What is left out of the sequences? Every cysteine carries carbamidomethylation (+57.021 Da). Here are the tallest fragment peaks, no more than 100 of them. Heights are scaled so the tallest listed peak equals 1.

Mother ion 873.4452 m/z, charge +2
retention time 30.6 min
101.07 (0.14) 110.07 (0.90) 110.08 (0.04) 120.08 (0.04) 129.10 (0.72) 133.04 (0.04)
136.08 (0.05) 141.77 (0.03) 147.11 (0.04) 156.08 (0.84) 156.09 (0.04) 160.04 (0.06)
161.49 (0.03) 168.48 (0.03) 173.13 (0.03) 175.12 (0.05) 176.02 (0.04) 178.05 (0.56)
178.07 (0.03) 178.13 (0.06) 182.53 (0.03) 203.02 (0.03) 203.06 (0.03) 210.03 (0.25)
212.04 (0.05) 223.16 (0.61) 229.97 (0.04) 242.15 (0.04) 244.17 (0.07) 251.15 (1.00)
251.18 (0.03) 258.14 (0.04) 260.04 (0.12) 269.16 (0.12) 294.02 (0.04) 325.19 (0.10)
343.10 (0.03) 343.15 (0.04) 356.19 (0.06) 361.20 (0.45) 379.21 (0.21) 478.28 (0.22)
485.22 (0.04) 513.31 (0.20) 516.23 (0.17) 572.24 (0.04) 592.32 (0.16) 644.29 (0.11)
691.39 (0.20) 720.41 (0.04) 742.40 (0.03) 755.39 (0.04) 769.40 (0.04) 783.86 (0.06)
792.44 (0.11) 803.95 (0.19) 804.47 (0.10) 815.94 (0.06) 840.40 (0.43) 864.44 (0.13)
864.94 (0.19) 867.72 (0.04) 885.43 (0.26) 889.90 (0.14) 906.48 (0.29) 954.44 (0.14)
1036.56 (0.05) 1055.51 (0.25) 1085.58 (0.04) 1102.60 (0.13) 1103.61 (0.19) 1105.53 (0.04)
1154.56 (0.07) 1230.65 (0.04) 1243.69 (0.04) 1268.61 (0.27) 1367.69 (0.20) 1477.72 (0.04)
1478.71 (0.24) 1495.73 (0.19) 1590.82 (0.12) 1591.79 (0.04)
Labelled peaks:
imm(Q) 101.07
imm(H) 110.07
imm(C(cam)) 133.04
y1 156.08
a2 223.16
int. LQ 242.15
b2 251.15
y2 269.16
int. PVQ 325.19
y3 356.19
b3-H2O 361.20
b3 379.21
b4 478.28
int. PVQC 485.22
y4 516.23
b5 592.32
y5 644.29
b6 691.39
b7 792.44
y7 840.40
p-H2O^2 864.44
p-NH3^2 864.94
b8 906.48
y8 954.44
y9 1055.51
b10-NH3 1085.58
b10 1102.60
y10 1154.56
b11 1230.65
y11 1268.61
y12 1367.69
b13 1477.72
y13-NH3 1478.71
y13 1495.73
b14 1590.82
y14-NH3 1591.79
Putative peptide: HLQVNVTNPVQCSLH (confidence 0.99)
Mods: only the fixed ones; Matched intensity: 66%; Backbone bonds with an ion: 12 of 14; Taxon: Homo sapiens

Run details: Sample: Homo sapiens. Experimental condition: strain: HUVEC; material: endothelial cell lysate immunoprecipitate; treatment: VEGF; time: 60 min; method: nanoLC-MS/MS Q Exactive, label-free DDA. Dissociation method: HCD.